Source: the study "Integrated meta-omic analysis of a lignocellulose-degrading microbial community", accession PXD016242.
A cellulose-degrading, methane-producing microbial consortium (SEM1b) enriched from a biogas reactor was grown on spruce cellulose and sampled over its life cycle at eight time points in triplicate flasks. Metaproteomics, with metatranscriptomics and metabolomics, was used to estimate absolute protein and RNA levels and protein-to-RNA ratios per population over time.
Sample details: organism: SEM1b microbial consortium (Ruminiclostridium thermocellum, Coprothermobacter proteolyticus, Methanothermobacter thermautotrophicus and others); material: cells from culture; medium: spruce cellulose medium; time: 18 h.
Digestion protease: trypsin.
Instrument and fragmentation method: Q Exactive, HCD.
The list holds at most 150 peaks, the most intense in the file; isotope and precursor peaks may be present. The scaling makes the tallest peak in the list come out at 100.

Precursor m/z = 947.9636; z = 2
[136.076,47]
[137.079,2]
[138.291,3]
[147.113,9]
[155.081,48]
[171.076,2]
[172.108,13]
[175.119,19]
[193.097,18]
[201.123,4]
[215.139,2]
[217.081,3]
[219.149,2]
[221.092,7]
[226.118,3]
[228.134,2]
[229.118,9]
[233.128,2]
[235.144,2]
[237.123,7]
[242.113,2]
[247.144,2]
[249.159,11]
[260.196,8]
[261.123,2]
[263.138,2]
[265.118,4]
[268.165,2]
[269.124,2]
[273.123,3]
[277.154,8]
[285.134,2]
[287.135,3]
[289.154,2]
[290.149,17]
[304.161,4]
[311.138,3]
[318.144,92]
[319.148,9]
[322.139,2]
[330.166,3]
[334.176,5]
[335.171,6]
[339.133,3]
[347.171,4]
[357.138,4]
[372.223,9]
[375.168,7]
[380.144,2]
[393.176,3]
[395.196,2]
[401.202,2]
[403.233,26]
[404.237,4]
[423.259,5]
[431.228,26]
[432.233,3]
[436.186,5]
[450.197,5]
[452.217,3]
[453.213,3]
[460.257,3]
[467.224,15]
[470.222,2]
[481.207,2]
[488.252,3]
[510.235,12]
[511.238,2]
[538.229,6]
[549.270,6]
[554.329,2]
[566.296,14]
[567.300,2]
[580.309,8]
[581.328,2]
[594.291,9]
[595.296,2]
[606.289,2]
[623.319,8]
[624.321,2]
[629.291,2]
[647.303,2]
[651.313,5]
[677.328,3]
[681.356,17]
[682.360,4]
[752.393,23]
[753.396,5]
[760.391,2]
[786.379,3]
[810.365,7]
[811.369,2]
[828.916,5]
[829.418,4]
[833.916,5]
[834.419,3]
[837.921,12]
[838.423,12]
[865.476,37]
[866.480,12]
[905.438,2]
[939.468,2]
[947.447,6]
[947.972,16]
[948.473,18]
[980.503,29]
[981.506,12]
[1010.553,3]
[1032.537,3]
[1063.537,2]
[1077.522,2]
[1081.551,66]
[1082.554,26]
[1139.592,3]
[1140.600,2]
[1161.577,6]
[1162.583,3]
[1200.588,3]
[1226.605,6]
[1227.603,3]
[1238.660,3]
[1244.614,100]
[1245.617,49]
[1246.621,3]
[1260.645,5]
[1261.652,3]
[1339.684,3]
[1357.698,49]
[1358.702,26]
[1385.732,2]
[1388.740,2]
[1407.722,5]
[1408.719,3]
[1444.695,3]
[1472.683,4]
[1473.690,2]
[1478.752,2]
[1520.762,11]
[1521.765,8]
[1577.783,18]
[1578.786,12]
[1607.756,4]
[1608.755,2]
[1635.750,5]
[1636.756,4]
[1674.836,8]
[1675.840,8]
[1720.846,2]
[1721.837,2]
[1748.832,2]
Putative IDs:
- GYPGYLYTDLATIYER | uncertain, 50%
- GYPGYLYTDLATLYER | uncertain, 50%
The I/L forms fit the peaks equally well.
Assignments (best match): 136.076 = imm. Y; 137.079 = imm. Y isotope; 155.081 = int PG; 175.119 = y1; 193.097 = a2; 201.123 = int DL-CO; 215.139 = int TI; 217.081 = int TD; 221.092 = b2; 229.118 = int DL; 233.128 = int YP-CO; 237.123 = int YT-CO; 249.159 = int YL-CO; 261.123 = int YP; 265.118 = int YT; 277.154 = int YL; 287.135 = y2-NH3; 290.149 = a3; 304.161 = y2; 318.144 = b3; 319.148 = b3 isotope; 330.166 = int TDL; 334.176 = int GYL; 347.171 = a4; 375.168 = b4; 380.144 = int YTD; 401.202 = int TDLA; 431.228 = int PGYL; 432.233 = int PGYL isotope; 450.197 = y3-NH3; 467.224 = y3; 481.207 = int YPGY; 510.235 = a5; 511.238 = a5 isotope; 538.229 = b5; 580.309 = y4; 594.291 = int PGYLY; 595.296 = int PGYLY isotope; 623.319 = a6; 624.321 = a6 isotope; 651.313 = b6; 681.356 = y5; 682.360 = y5 isotope; 752.393 = y6; 753.396 = y6 isotope; 828.916 = y14-H2O 2+; 829.418 = y14-H2O 2+ isotope; 837.921 = y14 2+; 838.423 = y14 2+ isotope; 865.476 = y7; 866.480 = y7 isotope; 980.503 = y8; 981.506 = y8 isotope; 1063.537 = y9-H2O; 1081.551 = y9; 1082.554 = y9 isotope; 1226.605 = y10-H2O; 1227.603 = y10-H2O isotope; 1244.614 = y10; 1245.617 = y10 isotope; 1246.621 = y10 2nd isotope; 1339.684 = y11-H2O; 1357.698 = y11; 1358.702 = y11 isotope; 1520.762 = y12; 1521.765 = y12 isotope; 1577.783 = y13; 1578.786 = y13 isotope; 1674.836 = y14; 1675.840 = y14 isotope